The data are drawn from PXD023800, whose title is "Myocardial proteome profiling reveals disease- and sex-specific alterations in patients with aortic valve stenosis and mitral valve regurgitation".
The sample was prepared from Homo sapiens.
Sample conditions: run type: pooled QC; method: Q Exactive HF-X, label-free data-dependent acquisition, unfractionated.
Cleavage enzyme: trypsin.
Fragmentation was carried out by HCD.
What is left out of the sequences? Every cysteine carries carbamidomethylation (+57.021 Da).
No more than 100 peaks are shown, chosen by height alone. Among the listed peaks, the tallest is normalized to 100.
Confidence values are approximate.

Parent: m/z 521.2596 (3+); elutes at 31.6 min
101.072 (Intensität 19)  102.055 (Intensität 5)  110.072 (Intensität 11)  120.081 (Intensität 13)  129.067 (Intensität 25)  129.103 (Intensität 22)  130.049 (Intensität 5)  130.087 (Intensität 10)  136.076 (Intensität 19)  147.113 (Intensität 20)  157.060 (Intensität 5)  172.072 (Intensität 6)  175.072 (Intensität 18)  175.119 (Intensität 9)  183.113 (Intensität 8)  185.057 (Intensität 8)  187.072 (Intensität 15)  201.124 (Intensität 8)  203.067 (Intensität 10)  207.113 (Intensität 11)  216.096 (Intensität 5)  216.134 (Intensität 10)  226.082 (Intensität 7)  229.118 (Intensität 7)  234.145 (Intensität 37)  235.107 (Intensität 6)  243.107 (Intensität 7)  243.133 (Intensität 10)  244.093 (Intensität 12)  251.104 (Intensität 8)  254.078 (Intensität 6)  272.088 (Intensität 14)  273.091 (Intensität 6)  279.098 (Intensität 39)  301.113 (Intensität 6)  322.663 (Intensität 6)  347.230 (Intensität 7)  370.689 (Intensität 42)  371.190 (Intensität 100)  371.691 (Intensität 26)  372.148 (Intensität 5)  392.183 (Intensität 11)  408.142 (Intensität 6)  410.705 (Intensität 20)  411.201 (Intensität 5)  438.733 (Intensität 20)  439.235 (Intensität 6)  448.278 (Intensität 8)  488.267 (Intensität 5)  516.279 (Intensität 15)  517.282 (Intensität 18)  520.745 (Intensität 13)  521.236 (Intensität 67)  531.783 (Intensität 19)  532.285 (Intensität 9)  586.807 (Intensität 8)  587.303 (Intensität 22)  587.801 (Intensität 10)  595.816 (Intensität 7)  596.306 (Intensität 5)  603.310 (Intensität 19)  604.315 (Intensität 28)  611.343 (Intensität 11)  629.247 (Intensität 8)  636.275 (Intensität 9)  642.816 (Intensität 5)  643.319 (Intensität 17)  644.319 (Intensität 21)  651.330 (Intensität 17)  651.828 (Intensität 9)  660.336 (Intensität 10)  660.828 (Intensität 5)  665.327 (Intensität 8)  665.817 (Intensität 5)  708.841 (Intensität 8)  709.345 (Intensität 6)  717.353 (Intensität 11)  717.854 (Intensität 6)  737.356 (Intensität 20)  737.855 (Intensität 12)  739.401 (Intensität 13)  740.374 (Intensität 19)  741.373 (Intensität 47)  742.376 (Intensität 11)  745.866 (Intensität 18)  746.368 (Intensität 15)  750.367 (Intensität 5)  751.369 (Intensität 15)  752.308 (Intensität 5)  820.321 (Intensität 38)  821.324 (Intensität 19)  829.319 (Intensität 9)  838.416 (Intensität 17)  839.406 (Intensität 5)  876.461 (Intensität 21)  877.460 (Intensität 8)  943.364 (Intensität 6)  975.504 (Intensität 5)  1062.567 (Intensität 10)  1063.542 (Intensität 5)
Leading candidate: AGNEQSVHQYTISK (prob. 99%)
PTMs: none
Theoretical neutral mass: 1560.7532 Da
Matched intensity: 37%
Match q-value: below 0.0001
Precursor neutral mass: 1560.757 Da
Stretches of unproven order: none
Fragment ions:
101.07 → a2
102.06 → immonium E
110.07 → immonium H
129.07 → b2
129.10 → y1-H2O
130.09 → y1-NH3
136.08 → immonium Y
147.11 → y1
216.13 → y2-H2O
226.08 → b3-NH3
234.15 → y2
243.11 → b3
301.11 → int(GNE)
347.23 → y3
372.15 → b4
438.73 → y7++
439.24 → y7++ isotope
448.28 → y4
488.27 → y8++
531.78 → y9++
532.29 → y9++ isotope
586.81 → y10-H2O++
587.30 → y10-NH3++
587.80 → y10-NH3++ isotope
595.82 → y10++
611.34 → y5
651.33 → y11-H2O++
651.83 → y11-H2O++ isotope
660.34 → y11++
708.84 → y12-NH3++
709.35 → y12-NH3++ isotope
717.35 → y12++
717.85 → y12++ isotope
737.36 → y13-NH3++
737.86 → y13-NH3++ isotope
739.40 → y6
745.87 → y13++
746.37 → y13++ isotope
876.46 → y7
877.46 → y7 isotope
1062.57 → y9